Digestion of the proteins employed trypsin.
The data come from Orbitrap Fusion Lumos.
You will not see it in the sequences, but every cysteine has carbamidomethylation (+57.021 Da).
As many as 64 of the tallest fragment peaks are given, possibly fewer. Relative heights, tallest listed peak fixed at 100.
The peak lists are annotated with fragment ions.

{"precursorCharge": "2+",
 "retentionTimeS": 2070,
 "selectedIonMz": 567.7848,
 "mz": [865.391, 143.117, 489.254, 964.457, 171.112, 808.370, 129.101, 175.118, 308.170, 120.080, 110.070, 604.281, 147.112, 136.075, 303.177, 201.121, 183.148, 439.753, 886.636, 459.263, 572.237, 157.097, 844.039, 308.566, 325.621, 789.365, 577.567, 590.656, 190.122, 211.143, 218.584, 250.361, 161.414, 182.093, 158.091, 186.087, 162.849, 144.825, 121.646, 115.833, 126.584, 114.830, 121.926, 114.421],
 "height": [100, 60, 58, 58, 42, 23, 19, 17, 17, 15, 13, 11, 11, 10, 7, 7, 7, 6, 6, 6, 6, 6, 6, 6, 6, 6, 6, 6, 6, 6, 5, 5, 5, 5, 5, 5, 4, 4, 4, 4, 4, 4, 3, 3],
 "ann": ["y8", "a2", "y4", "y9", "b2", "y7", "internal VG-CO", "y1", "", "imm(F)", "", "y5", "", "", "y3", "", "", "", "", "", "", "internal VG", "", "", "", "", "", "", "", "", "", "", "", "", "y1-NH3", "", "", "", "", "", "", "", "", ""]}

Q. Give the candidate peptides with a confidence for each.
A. AVVGGFDWGAR, probability 99%